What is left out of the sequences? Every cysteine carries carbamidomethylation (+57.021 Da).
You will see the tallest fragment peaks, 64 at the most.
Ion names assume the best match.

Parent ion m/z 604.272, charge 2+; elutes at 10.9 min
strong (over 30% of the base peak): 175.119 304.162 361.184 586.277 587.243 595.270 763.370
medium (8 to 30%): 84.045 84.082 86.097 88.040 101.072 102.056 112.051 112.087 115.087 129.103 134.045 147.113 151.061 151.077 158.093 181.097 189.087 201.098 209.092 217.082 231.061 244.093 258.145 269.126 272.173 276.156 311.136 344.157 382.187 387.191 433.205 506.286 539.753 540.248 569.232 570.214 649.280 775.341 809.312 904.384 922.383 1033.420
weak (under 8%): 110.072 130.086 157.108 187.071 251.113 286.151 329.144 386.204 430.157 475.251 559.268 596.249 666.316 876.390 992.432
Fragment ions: 175.12 y1 +R | 304.16 y2 +E | 433.21 y3 +E | 649.28 y5 +SE | 809.31 y6 +C | 539.75 y8++ +RI | 286.15 b2 +ER | 559.27 b4 +IC | 775.34 b6 +SE | 904.38 b7 +E | 1033.42 b8 +E | 157.11 y1-H2O | 158.09 y1-NH3 | 269.13 b2-NH3 | 102.06 a1 | 876.39 a7 | 595.27 parent-H2O++ | 84.05 E-H2O immonium | 86.10 L/I immonium | 112.09 R-NH3 immonium
Leading candidate: ERICSEEER (0.99)
Mods: only the fixed ones
Molecular formula: C46H78N16O20S
Theoretical neutral mass: 1206.5299 Da
Intensity explained: 37%
Bonds covered: 7 of 8
Source protein: MICOS complex subunit MIC19 (CHCHD3, Q9NX63)
Location: 109-117
Taxon: Homo sapiens
Observed mass: 1206.529 Da
Residues whose order the peaks leave open: S5-E6

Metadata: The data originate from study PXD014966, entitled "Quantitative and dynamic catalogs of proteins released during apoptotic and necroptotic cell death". Organism: Homo sapiens. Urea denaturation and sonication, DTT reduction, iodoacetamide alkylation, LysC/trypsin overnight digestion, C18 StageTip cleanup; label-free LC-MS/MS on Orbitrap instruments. Conditions of this sample: treatment: vehicle (DMSO); time: 7 h; method: label-free. Protein digestion was performed with trypsin. MS/MS fragmentation: HCD.